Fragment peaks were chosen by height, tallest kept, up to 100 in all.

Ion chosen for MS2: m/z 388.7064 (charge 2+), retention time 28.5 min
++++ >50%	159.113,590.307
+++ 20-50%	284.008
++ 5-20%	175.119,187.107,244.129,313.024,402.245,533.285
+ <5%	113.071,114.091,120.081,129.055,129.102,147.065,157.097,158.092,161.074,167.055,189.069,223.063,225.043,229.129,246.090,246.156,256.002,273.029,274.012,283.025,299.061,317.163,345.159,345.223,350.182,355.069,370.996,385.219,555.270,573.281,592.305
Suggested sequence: SVGMGVAR (99%)
Modifications: none
Intensity explained: 77%
Backbone bonds with an ion: 6 of 7
Measured neutral mass: 775.398 Da
Ion assignments: y(6) (590.307); a(2) (159.113); y(4) (402.245); b(2) (187.107); b(3) (244.129); y(5) (533.285); y(1) (175.119); y(6)-17 (573.281); int VG-28 (129.102); y(2)-17 (229.129); int GMG (246.090); y(2) (246.156); int VGMG (345.159); int GM (189.069); int GM-28 (161.074); y(4)-17 (385.219); y(1)-17 (158.092); y(3) (345.223); int VG (157.097)

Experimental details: The biological source of the sample is Homo sapiens. Fragmentation was carried out by HCD.